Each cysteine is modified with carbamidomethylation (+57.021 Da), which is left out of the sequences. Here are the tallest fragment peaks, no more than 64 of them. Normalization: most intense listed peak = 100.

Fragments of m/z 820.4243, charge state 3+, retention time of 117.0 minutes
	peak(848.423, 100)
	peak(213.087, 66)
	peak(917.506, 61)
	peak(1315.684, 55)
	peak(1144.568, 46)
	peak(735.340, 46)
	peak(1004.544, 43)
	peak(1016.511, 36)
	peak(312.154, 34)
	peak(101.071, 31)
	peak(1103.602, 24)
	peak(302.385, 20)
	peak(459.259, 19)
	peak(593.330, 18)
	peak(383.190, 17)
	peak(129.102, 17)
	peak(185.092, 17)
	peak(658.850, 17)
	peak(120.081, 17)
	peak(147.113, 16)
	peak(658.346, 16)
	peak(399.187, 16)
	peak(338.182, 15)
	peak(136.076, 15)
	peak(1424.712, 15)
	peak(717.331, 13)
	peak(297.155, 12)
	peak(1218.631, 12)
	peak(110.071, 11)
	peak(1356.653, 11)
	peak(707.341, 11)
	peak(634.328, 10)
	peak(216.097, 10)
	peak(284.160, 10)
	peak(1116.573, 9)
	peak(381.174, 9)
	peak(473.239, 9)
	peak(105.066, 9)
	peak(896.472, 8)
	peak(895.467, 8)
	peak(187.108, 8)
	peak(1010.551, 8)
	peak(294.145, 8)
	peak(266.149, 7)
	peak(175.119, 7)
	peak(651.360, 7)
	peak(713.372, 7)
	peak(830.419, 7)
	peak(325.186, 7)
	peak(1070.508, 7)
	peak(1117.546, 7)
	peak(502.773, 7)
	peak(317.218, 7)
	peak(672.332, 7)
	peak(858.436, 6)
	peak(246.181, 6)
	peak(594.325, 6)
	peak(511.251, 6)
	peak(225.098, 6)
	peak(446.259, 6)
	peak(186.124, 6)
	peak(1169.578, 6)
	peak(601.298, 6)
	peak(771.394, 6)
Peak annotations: y1 +K 147.113, y2 +V 246.181, y3 +A 317.218, y4 +E 446.259, y5 +F 593.330, y8 +PNI 917.506, y8 2+ 459.259, y9 +S 1004.544, y9 2+ 502.773, y10 +V 1103.602, y11 +D 1218.631, y12 +P 1315.684, y12 2+ 658.346, b3 +(pyro)-QSL 312.154, b4 +A 383.190, b5 +Q 511.251, b7 +SH 735.340, b8 +L 848.423, b9 2+ +P 473.239, b10 +A 1016.511, b11 +Q 1144.568, b13 +PD 1356.653, y1-H2O 129.102, y11-NH3 2+ 601.298, y13-H2O 2+ 713.372, b3-H2O 294.145, b7-H2O 717.331, b8-H2O 830.419, a3 284.160, a7 707.341, a11 1116.573, internal-SP 185.092, internal-VS 187.108, internal-PD 213.087, internal-QS 216.097, internal-SH 225.098, internal-PAQ 297.155, internal-PNI 325.186, internal-SHL 338.182, internal-PDVS 399.187, internal-PNIFEA 672.332, immonium Q 101.071, immonium H 110.071, immonium F 120.081, y5 iso1 594.325, y12 2+ iso1 658.850
ID: (pyro)-QSLAQSHLPAQPDVSPNIFEAVK
Est. probability: 99%
PTMs: cyclisation to pyroglutamate on the N-terminus | Backbone bonds with an ion: 17 of 22 | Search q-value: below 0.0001

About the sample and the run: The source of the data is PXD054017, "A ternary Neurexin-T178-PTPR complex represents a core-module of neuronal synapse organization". The study's record names Mus musculus and Rattus norvegicus. Experimental condition: material: brain membrane fraction; treatment: none (input membranes); method: Q Exactive HF-X, HCD top25. Protease used: trypsin. Which fragmentation method? HCD.